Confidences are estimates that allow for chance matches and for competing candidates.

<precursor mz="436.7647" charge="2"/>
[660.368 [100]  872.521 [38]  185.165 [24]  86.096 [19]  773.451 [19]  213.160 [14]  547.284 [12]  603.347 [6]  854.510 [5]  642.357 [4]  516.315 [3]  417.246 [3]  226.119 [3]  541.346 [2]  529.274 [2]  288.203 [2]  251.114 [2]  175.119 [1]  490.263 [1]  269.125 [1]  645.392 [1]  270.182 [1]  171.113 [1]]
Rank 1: VLGSVERL (0.99)
Mass error: +2.4 ppm; Share of listed intensity explained: 89%; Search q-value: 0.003; Measured neutral mass: 871.515 Da; Residues the ladder does not order: R7-L8
Assigned peaks: 86.096 imm(L/I); 171.113 internal-LG; 185.165 a2+; 213.160 b2+; 270.182 b3+; 288.203 y2+; 417.246 y3+; 516.315 y4+; 603.347 y5+; 642.357 y6-H2O+; 660.368 y6+; 773.451 y7+; 872.521 parent+

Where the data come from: Species: Homo sapiens. Sample details: run type: fraction series; strain: SK-N-MC expressing HLA-A*02:01; material: cells; health: Ewing sarcoma; treatment: untreated; extract: HLA class I peptides (bb7.2 immunoprecipitation); fraction: 8. The peptides went into the measurement without being digested by a protease. Which instrument? Orbitrap Fusion.